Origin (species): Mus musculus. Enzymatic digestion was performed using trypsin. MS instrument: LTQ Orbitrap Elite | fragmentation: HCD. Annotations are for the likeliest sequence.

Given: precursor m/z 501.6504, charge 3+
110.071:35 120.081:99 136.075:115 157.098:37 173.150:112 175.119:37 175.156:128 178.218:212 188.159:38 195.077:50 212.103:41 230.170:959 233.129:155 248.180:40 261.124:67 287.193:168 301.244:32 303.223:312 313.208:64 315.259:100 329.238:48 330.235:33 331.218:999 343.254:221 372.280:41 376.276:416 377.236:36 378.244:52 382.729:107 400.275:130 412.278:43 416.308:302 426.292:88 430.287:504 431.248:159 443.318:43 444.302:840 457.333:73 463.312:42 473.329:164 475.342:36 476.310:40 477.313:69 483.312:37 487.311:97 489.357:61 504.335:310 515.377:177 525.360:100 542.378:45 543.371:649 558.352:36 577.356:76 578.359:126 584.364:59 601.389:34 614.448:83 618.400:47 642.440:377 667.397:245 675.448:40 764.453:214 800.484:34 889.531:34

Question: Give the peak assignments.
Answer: 136.075: imm Y; 230.170: tag ion; 315.259: a1; 343.254: b1; 376.276: y1; 382.729: y4(2+); 412.278: b2-18; 430.287: b2; 487.311: y2-17; 504.335: y2; 515.377: a3; 525.360: b3-18; 543.371: b3; 614.448: a4; 642.440: b4; 667.397: y3; 764.453: y4

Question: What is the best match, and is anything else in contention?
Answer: (+229.16)-ISLVPPYQK(+229.16) (almost certain, 99%)